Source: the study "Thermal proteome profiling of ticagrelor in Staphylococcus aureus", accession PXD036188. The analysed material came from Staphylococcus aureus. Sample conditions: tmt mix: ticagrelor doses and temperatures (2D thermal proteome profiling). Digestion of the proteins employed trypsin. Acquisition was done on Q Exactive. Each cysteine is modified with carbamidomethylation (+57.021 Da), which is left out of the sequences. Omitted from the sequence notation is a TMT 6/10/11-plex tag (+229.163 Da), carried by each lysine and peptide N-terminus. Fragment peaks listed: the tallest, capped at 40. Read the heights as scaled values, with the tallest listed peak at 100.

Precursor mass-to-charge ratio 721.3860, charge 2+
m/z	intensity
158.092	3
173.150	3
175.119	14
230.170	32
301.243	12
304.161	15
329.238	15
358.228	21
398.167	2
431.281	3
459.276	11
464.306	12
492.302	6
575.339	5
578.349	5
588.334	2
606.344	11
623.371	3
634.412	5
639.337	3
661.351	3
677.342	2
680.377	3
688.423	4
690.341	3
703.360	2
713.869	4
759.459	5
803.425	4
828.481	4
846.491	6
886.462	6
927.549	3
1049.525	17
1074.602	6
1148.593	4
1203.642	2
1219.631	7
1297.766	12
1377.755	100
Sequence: VYM[+15.9949]IASVEER, 0.90
Mods: oxidation on M3
Elemental formula: C60[13C]4H105N14[15N]O20S
Calculated mass: 1440.7486 Da
Precursor error: +6.2 ppm
Explained intensity: 45%
Backbone bonds with an ion: 6 of 9
Organism: Staphylococcus aureus
Neutral mass: 1440.757 Da
Residues whose order the peaks leave open: A5-E8
Explained peaks: y1-NH3 158.092, y1 175.119, tag ion 230.170, a1 301.243, y2 304.161, b1 329.238, a2 464.306, b2 492.302, b3-CH4SO 575.339, b3 639.337, b4-CH4SO 688.423, y6 690.341, b5-CH4SO 759.459, y7 803.425, b6-CH4SO 846.491, y8-CH4SO 886.462, y9-CH4SO 1049.525, b8-CH4SO 1074.602, b9-CH4SO 1203.642